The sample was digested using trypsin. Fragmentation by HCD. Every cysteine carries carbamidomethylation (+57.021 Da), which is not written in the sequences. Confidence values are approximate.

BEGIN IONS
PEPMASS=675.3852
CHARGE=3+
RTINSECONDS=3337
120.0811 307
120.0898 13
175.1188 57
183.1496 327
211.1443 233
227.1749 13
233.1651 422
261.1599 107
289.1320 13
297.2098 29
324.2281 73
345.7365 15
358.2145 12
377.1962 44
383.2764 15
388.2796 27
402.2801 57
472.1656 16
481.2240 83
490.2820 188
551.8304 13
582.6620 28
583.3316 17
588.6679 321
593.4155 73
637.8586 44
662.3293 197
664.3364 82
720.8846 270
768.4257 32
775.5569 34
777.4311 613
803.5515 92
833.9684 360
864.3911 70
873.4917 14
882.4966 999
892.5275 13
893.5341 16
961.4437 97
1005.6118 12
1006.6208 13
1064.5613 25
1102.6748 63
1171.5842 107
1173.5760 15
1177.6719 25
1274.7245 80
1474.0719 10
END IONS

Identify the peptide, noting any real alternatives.
FLPLLLRPLPSDGDIAMR (confidence 99%)

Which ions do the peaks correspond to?
120.0811: imm. F; 175.1188: y1; 183.1496: int LP-28; 211.1443: int LP; 227.1749: int LL; 233.1651: a2; 261.1599: b2; 289.1320: y2-17; 324.2281: int LPL; 358.2145: b3; 377.1962: y3; 383.2764: int LLR; 472.1656: int PSDGD; 481.2240: y9^2; 490.2820: y4; 588.6679: y16^3; 593.4155: int PLLLR; 662.3293: y6; 720.8846: y13^2; 768.4257: y14-18^2; 777.4311: y14^2; 833.9684: y15^2; 864.3911: y8; 873.4917: y16-18^2; 882.4966: y16^2; 961.4437: y9; 1171.5842: y11